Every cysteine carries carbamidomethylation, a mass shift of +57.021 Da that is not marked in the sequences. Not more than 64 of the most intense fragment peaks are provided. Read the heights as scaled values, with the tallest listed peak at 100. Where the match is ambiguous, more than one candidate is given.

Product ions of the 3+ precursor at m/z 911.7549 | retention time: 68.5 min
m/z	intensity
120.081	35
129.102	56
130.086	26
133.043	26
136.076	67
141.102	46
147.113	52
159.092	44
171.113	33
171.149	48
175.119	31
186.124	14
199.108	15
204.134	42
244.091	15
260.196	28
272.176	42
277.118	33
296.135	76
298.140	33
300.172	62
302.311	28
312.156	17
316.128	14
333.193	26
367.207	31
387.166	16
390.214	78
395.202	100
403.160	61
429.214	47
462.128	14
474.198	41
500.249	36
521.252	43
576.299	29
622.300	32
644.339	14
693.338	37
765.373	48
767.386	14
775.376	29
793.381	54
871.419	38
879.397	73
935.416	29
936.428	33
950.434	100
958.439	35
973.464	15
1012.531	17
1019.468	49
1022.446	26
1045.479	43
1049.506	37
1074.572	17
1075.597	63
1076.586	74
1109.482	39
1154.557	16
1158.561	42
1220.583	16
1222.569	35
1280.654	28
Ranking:
- ASHVPEATPTYSEANEVAGEATMWGK	near certain, 99%
Mods: none | Bonds covered: 12 of 25 | Organism: Mus musculus | Neutral mass: 2732.243 Da | Order not shown by the fragments: A1-H3, P5-T8, P9-E16, G19-E20
Fragment annotation: 129.102 (y1-H2O), 130.086 (y1-NH3), 136.076 (imm. Y), 147.113 (y1), 159.092 (imm. W), 186.124 (y2-H2O), 204.134 (y2), 296.135 (b3), 298.140 (PEA internal), 367.207 (a4), 390.214 (y3), 395.202 (b4), 521.252 (y4), 622.300 (y5), 693.338 (y6), 775.376 (b8-H2O), 793.381 (b8), 879.397 (y8), 950.434 (y9), 973.464 (b10-H2O), 1049.506 (y10)

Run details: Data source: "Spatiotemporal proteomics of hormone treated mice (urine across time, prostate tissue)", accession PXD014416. The sample was obtained from Mus musculus. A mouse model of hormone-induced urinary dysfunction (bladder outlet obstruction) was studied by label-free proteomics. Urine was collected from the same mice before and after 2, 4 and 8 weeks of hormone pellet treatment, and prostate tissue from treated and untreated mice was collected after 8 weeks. Experimental condition: material: prostate; treatment: untreated; time: 8 weeks. The enzyme used for digestion was trypsin. Instrument = Q Exactive; fragmentation = HCD.